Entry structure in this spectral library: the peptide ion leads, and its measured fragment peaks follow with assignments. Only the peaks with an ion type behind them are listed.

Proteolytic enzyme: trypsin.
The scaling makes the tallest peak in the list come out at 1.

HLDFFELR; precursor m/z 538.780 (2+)
- 102.053/0.054 imm E
- 110.071/1.000 imm H
- 120.081/0.332 imm F
- 175.119/0.144 y1+
- 223.152/0.378 a2+
- 251.149/0.237 b2+
- 288.202/0.170 y2+
- 348.167/0.046 b3-H2O+
- 366.173/0.040 b3+
- 376.188/0.064 internal LDF
- 711.381/0.277 y5+
- 826.408/0.731 y6+
- 939.493/0.477 y7+
Assignment confidence: 0.98

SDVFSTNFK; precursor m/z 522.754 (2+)
- 120.081/0.509 imm F
- 129.100/0.556 y1-H2O+
- 147.113/0.356 y1+
- 203.068/0.094 b2+
- 276.171/0.092 y2-H2O+
- 290.146/0.046 y5-NH3++
- 294.181/1.000 y2+
- 391.198/0.041 y3-NH3+
- 509.270/0.042 y4+
- 596.304/0.155 y5+
- 725.360/0.031 y6-H2O+
- 743.370/0.223 y6+
- 842.441/0.057 y7+
Assignment confidence: 0.99

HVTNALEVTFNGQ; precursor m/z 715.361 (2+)
- 110.071/0.320 imm H
- 120.081/0.767 imm F
- 204.100/0.395 y2+
- 209.140/0.238 a2+
- 237.135/0.346 b2+
- 301.114/0.246 y3-NH3+
- 319.140/0.092 internal FNG
- 448.185/0.194 y4-NH3+
- 523.263/0.440 b5+
- 549.236/0.191 y5-NH3+
- 608.353/0.142 a6+
- 636.346/0.503 b6+
- 737.391/0.123 a7+
- 765.389/1.000 b7+
- 836.461/0.114 a8+
- 864.458/0.533 b8+
- 947.492/0.443 b9-H2O+
- 965.503/0.292 b9+
- 1094.565/0.120 b10-H2O+
- 1112.580/0.094 b10+
Assignment confidence: 0.99

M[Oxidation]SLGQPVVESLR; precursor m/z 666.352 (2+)
- 175.118/0.054 y1+
- 207.083/0.074 a2+
- 226.119/0.035 internal QP
- 235.076/0.191 b2+
- 284.158/0.053 b3-CH4SO+
- 320.164/0.022 a3+
- 330.147/0.036 b3-H2O+
- 348.159/0.173 b3+
- 375.236/0.049 y3+
- 405.179/0.037 b4+
- 469.242/0.022 b5-CH4SO+
- 504.278/0.065 y4+
- 533.241/0.035 b5+
- 603.349/0.072 y5+
- 702.416/0.034 y6+
- 782.447/0.034 y7-NH3+
- 799.468/1.000 y7+
- 909.517/0.016 y8-H2O+
- 910.505/0.032 y8-NH3+
- 927.529/0.095 y8+
- 967.524/0.075 y9-NH3+
- 984.548/0.498 y9+
- 1097.631/0.133 y10+
- 1184.666/0.058 y11+
Assignment confidence: 0.99